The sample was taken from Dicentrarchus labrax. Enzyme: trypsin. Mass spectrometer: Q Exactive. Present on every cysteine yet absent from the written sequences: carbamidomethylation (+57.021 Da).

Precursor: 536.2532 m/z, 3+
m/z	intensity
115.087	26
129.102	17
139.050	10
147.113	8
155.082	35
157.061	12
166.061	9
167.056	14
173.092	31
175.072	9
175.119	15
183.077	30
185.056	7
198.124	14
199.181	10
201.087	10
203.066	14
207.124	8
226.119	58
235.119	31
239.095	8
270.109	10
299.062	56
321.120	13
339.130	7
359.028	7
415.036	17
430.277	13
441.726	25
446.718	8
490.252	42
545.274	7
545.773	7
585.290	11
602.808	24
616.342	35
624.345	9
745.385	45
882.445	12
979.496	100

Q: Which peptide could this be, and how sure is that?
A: EASDPQPHEGEAALR
Chance of being right: 0.99

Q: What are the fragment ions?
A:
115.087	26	?
129.102	17	?
139.050	10	?
147.113	8	?
155.082	35	?
157.061	12	?
166.061	9	?
167.056	14	?
173.092	31	a2
175.072	9	int SD-CO
175.119	15	y1
183.077	30	b2-H2O
185.056	7	int SD-H2O
198.124	14	int PQ-CO
199.181	10	?
201.087	10	b2
203.066	14	int SD
207.124	8	int PH-CO
226.119	58	int PQ
235.119	31	int PH
239.095	8	?
270.109	10	b3-H2O
299.062	56	?
321.120	13	?
339.130	7	?
359.028	7	?
415.036	17	?
430.277	13	y4
441.726	25	y8++
446.718	8	?
490.252	42	y9++
545.274	7	y10-H2O++
545.773	7	y10-NH3++
585.290	11	?
602.808	24	y11++
616.342	35	y6
624.345	9	?
745.385	45	y7
882.445	12	y8
979.496	100	y9

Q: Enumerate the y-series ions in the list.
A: y1, y4, y6, y7, y8, y9 and y11.

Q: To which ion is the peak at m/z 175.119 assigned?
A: m/z 175.119 = y1; the last residue (R), charge 1+.

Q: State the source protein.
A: F-actin-capping protein subunit alpha (A0A8P4KRJ9), residues 110 to 124; the same sequence is also encoded elsewhere (other genes: 10).

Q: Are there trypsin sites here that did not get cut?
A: No, none.